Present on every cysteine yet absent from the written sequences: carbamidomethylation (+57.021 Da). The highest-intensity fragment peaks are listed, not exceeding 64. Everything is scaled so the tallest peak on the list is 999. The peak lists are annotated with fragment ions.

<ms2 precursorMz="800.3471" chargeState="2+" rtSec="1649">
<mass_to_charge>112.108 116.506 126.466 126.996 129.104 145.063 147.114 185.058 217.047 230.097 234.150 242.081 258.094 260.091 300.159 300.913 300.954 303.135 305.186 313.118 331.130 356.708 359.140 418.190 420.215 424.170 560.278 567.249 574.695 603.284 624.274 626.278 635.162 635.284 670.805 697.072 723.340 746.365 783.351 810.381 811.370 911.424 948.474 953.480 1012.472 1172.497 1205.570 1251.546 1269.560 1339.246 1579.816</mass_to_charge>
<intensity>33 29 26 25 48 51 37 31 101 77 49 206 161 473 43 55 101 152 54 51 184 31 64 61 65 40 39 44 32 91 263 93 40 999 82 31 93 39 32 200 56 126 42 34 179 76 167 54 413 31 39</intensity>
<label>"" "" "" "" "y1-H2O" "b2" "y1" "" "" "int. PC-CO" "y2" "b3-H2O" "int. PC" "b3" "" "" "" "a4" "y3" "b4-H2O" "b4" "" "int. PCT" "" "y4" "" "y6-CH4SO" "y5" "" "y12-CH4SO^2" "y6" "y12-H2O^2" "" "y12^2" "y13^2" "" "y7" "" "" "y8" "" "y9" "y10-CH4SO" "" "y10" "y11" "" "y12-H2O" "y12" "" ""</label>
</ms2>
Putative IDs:
1) GSDAPCTTSVGM[Oxidation]DASK (confidence 0.99)
Matched intensity: 81%
Protein match: Acetaldehyde dehydrogenase (Acetylating) (RAK27_04075, A0AAW9K6A1)
Protein positions: 457-472
Order taken from the database: G1-S2

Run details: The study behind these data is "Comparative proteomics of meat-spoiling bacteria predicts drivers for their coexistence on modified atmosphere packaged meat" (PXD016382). Recorded for this sample: material: bacterial cells; medium: meat simulation medium; time: exponential growth phase. Digestion enzyme: trypsin. Acquisition details: instrument Q Exactive HF-X, fragmentation HCD.